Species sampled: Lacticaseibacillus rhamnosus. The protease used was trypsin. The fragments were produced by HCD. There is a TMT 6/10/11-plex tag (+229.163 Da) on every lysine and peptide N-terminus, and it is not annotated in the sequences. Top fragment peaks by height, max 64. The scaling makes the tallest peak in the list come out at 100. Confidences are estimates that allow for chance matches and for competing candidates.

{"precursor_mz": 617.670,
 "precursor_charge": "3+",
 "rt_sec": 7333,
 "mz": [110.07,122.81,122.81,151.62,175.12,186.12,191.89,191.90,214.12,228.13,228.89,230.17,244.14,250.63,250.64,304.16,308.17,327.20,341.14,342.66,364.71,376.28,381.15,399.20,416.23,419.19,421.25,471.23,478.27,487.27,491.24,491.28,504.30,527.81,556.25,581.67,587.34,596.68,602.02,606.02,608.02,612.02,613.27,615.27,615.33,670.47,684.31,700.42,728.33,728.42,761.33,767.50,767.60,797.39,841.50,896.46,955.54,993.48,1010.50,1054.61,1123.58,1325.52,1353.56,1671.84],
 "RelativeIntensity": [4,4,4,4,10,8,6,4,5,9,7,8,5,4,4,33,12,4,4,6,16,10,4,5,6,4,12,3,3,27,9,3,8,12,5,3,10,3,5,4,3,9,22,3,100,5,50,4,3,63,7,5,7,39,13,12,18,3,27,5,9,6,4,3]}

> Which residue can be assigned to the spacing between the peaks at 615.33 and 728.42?
It works out to 113.09, which fits leucine or isoleucine (L/I) (residue mass 113.08).

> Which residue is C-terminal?
That is arginine (R).

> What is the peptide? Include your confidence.
DAAQILNVIAGHDER
Confidence: almost certain

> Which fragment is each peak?
imm. H 110.07, y1 175.12, int NV-CO 186.12, int NV 214.12, int LN 228.13, tag ion 230.17, y2 304.16, int LNV 327.20, y6^2 342.66, int AGHD 381.15, y7^2 399.20, b2 416.23, y3 419.19, b3 487.27, y4 556.25, a4 587.34, y5 613.27, b4 615.33, y6 684.31, a5 700.42, b5 728.42, y7 797.39, b6 841.50, y8 896.46, b7 955.54, y9-NH3 993.48, y9 1010.50, b8 1054.61, y10 1123.58

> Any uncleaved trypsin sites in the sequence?
It has none.

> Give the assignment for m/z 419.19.
The peak at m/z 419.19 belongs to y3, i.e. the last 3 residues (DER), charge 1+.

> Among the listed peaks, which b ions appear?
b2, b3, b4, b5, b6, b7 and b8.